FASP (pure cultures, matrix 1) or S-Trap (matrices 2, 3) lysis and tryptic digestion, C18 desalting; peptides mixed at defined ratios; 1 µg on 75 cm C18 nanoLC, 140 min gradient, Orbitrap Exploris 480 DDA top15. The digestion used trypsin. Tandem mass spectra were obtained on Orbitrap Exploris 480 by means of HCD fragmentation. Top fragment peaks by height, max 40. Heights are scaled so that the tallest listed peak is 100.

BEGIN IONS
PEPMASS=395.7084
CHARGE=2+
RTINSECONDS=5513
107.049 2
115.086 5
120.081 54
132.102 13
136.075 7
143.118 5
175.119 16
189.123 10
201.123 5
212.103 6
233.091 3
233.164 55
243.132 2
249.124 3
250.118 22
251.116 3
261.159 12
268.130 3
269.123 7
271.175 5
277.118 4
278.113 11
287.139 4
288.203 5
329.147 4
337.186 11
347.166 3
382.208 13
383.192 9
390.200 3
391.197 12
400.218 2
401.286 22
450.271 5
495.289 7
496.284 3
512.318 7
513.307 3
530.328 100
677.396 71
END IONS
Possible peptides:
  NYLPNGL, 0.98
Calculated monoisotopic mass: 789.4021 Da | Error: +0.2 ppm | Measured neutral mass: 789.402 Da
Peak annotations: {"y1": 132.10, "imm Y": 136.08, "y2": 189.12, "a2": 250.12, "b2": 278.11, "y4-H2O": 382.21, "y4-NH3": 383.19, "b3": 391.20, "y4": 400.22, "y5": 513.31}